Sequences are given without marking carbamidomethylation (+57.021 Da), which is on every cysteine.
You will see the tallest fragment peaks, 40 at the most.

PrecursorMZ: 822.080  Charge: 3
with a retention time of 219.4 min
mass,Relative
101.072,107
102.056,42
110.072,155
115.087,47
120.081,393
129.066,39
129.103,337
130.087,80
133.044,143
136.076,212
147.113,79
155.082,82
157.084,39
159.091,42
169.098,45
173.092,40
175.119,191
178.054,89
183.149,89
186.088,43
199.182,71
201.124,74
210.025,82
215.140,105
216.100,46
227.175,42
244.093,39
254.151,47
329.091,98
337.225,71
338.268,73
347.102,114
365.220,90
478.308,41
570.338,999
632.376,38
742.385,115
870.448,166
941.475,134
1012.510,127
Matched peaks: [(175.119, "y1 +R"), (570.338, "y6"), (742.385, "y8 +GD"), (870.448, "y10 +GA"), (941.475, "y11 +A"), (1012.510, "y12 +A"), (347.102, "b3 +EGC"), (329.091, "b3-H2O"), (102.056, "a1"), (129.066, "internal-AG"), (155.082, "internal-PG"), (173.092, "internal-AT"), (186.088, "internal-GAG"), (199.182, "internal-LL-CO"), (215.140, "internal-TL"), (216.100, "internal-DQ-CO"), (227.175, "internal-LL"), (244.093, "internal-DQ"), (254.151, "internal-PGV"), (365.220, "internal-PGPL"), (101.072, "imm(Q)"), (133.044, "imm(C(cam))")]
Candidates: {"EGCPGPLLATLDQVAAGAGDPGVAAR with an M+1 precursor": 0.85, "EGCPGPLLATLDQ[Deamidated]VAAGAGDPGVAAR": 0.05}
The 1 Da shift has two readings: isotope or deamidation.
Elemental formula: C104H171N31O36S
Calculated monoisotopic mass: 2462.2224 Da
Backbone bonds with an ion: 7 of 25
Protein: L-fucose kinase (FCSK, Q8N0W3)
Observed mass: 2463.218 Da (M+1 peak)
Order not fixed by the main ion series: E1-C3, P4-V14, G17-A18, G19-D20, P21-A25

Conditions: Organism(s): Homo sapiens. Protease: trypsin. Fragmentation method: HCD.